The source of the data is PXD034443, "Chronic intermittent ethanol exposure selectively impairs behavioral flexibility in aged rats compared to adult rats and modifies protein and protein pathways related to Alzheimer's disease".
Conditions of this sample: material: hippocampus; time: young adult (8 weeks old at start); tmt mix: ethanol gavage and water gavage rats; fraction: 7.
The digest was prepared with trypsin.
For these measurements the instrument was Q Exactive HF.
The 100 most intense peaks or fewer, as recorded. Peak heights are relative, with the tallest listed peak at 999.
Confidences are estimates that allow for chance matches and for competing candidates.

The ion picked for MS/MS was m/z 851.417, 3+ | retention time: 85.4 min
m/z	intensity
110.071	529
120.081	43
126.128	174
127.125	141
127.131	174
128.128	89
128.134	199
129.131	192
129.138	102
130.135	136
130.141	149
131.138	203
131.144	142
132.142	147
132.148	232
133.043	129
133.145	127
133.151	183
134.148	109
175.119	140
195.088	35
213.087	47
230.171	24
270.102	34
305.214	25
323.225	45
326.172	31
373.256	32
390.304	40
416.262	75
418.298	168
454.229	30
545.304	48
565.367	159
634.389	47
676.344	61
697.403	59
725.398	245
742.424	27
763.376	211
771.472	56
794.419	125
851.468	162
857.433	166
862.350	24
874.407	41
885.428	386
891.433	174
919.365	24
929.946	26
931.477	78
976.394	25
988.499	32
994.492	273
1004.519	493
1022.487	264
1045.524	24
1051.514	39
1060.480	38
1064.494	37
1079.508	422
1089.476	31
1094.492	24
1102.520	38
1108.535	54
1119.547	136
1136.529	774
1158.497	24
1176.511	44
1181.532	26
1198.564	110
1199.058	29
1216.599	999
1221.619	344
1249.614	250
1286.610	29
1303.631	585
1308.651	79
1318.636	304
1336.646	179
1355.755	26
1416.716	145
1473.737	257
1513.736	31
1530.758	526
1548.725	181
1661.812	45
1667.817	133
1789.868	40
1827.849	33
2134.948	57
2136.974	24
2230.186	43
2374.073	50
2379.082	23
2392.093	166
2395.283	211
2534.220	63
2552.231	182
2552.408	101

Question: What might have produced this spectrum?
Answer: (+304.21)-IFC(+57.02)C(+57.02)HGGLSPDLQSMEQIR
Confidence: secure, 99%

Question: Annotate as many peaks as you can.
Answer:
* 110.07 = immonium H
* 120.08 = immonium F
* 126.13 = reporter ion
* 127.13 = reporter ion
* 127.13 = reporter ion
* 128.13 = reporter ion
* 128.13 = reporter ion
* 129.13 = reporter ion
* 129.14 = reporter ion
* 130.14 = reporter ion
* 130.14 = reporter ion
* 131.14 = reporter ion
* 131.14 = reporter ion
* 132.14 = reporter ion
* 132.15 = reporter ion
* 133.04 = immonium C(cam)
* 133.15 = reporter ion
* 133.15 = reporter ion
* 134.15 = reporter ion
* 175.12 = y1
* 195.09 = int(HG)
* 213.09 = int(PD)
* 305.21 = whole tag
* 326.17 = int(PDL)
* 390.30 = a1
* 416.26 = y3
* 418.30 = b1
* 454.23 = int(PDLQ)
* 545.30 = y4
* 565.37 = b2
* 676.34 = y5
* 697.40 = a3
* 725.40 = b3
* 763.38 = y6
* 857.43 = a4
* 874.41 = y7-NH3
* 885.43 = b4
* 891.43 = y7
* 929.95 = b14-H2O++
* 994.49 = a5
* 1004.52 = y8
* 1022.49 = b5
* 1051.51 = a6
* 1060.48 = b16-NH3++
* 1079.51 = b6
* 1102.52 = y9-NH3
* 1108.54 = a7
* 1119.55 = y9
* 1136.53 = b7
* 1216.60 = y10
* 1221.62 = a8
* 1249.61 = b8
* 1286.61 = y11-NH3
* 1303.63 = y11
* 1308.65 = a9
* 1318.64 = b9-H2O
* 1336.65 = b9
* 1416.72 = y12
* 1473.74 = y13
* 1513.74 = y14-NH3
* 1530.76 = y14
* 1548.73 = b11
* 1661.81 = b12
* 1667.82 = y15
* 1789.87 = b13
* 1827.85 = y16
* 2134.95 = y18
* 2136.97 = b16
* 2552.23 = parent